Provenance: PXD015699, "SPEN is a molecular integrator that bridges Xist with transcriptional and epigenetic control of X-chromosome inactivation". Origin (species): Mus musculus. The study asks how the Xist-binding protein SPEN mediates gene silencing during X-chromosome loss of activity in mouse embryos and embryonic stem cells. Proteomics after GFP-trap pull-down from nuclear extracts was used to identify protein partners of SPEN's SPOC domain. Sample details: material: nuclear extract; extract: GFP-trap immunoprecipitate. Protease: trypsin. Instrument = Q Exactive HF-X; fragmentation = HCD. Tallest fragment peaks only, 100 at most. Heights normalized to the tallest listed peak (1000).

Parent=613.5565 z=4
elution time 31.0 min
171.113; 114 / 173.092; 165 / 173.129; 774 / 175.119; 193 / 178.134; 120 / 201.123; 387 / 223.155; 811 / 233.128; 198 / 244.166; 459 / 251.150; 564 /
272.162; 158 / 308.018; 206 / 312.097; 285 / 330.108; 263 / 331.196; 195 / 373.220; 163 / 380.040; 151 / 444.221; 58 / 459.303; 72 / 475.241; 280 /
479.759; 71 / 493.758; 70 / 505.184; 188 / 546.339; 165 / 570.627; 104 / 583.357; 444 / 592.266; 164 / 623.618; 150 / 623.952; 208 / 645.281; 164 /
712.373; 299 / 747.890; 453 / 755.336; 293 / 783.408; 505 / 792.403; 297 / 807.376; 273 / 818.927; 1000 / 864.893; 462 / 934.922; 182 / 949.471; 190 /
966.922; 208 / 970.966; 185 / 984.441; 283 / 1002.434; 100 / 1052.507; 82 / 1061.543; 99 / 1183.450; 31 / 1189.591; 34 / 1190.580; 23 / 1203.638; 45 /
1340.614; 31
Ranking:
* HIPYEDISAVHQHSYASGSKPK - 90%
Theoretical neutral mass: 2450.1979 Da
Mass error: -0.4 ppm
Matched intensity: 24%
Backbone bonds with an ion: 8 of 21
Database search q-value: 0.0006
Protein: Transcriptional repressor NF-X1 (Nfx1, B1AY10)
Position in protein: 59-80
Organism: Mus musculus
Fragment assignments:
y2	244.166
y10	1061.543
y11	1189.591
y15++	792.403
y18++	970.966
y19++	1052.507
b2	251.150
b6	755.336
a2	223.155
int ISA	272.162